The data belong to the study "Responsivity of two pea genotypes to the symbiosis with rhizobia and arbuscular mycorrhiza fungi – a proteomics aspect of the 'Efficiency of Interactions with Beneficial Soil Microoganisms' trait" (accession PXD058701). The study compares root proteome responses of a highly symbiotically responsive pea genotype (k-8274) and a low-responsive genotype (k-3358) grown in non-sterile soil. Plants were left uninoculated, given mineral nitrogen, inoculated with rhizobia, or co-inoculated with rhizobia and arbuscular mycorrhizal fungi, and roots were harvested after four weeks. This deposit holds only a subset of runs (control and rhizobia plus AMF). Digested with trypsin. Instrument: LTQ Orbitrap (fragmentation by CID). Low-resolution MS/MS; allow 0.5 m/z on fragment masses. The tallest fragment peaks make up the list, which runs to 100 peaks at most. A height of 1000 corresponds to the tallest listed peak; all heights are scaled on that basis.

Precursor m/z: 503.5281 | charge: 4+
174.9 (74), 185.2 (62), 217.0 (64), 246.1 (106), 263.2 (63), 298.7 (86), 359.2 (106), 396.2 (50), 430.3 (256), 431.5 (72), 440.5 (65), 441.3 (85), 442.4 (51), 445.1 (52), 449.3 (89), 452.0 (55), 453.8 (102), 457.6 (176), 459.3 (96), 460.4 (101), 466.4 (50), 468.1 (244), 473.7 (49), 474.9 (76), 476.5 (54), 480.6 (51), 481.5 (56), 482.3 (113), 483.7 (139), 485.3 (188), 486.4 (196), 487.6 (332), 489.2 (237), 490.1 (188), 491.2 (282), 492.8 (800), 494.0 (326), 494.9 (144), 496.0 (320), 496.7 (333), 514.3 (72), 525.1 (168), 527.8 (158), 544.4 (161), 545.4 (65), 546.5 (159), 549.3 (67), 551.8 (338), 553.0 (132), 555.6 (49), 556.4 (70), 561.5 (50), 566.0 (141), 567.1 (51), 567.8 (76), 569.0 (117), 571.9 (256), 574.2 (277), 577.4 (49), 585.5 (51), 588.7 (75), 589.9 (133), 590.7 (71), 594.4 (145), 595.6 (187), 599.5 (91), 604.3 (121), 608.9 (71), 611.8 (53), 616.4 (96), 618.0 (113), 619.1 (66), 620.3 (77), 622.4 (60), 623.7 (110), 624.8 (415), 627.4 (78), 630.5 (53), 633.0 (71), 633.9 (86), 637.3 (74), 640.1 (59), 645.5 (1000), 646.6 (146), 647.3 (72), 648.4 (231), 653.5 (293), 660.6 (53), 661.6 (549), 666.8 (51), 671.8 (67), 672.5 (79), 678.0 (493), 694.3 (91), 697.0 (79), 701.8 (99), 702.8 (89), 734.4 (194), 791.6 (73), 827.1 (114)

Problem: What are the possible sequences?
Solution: {"LLLPHYRDTMNINALAR": "99%"}

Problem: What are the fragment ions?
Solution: 246.1 y2, 359.2 y3, 430.3 y4, 496.0 b8-H2O++, 544.4 y5, 545.4 y5 M+1, 551.8 b14+++, 556.4 b5-H2O, 678.0 b11++, 734.4 b12++, 827.1 b14++

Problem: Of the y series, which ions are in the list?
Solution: y2, y3, y4 and y5.

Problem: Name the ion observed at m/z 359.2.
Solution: The signal at m/z 359.2 is annotated y3: the last 3 residues (LAR), charge 1+.

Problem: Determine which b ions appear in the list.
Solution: b11, b12 and b14.

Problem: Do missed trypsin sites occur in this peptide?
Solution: 1, C-terminal to R7.